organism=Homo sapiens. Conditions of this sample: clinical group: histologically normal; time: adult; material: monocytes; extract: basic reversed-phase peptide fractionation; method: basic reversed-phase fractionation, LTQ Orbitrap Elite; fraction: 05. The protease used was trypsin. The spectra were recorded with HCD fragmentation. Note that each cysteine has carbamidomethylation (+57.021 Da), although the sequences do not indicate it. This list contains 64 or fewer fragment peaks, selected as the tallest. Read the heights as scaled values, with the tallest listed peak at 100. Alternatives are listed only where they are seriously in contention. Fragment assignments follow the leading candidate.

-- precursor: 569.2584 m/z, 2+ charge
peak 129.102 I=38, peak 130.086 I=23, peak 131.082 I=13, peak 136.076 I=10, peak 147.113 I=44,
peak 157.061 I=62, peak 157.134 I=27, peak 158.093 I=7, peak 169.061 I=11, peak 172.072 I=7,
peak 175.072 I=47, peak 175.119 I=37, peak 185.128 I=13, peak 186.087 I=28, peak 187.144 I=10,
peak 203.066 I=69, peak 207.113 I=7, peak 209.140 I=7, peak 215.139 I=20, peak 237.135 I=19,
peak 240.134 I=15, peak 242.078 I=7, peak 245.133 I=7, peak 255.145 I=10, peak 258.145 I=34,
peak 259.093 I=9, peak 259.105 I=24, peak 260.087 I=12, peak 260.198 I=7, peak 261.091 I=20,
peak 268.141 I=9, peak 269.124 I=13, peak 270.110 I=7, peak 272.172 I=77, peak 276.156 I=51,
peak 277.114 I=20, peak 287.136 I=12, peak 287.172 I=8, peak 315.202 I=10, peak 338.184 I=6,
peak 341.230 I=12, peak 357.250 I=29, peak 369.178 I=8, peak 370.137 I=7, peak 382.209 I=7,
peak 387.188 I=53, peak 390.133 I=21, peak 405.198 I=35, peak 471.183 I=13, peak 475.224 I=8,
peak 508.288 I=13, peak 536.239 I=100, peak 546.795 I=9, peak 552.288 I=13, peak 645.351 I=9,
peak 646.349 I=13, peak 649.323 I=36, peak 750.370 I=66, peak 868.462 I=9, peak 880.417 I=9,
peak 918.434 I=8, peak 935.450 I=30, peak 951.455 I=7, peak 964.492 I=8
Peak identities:
  129.102 y1-H2O
  130.086 y1-NH3
  147.113 y1
  158.093 GQ-CO internal
  175.072 a2
  186.087 GQ internal
  187.144 TI-CO internal
  203.066 b2
  215.139 TI internal
  242.078 b3-H2O
  245.133 IM internal
  258.145 y2-H2O
  259.093 EE internal
  260.087 b3
  261.091 ME internal
  269.124 GQT-H2O internal
  276.156 y2
  287.136 GQT internal
  370.137 b4-H2O
  387.188 y3-H2O
  390.133 MEE internal
  405.198 y3
  471.183 b5-H2O
  475.224 TIME internal
  536.239 y4
  649.323 y5
  750.370 y6
  935.450 y8
Interpretation: SN[Deamidated]GQTIMEEK [99%]
Formula: C45H76N12O20S | Error: +0.3 ppm | Intensity explained: 59% | Order taken from the database: S1-N2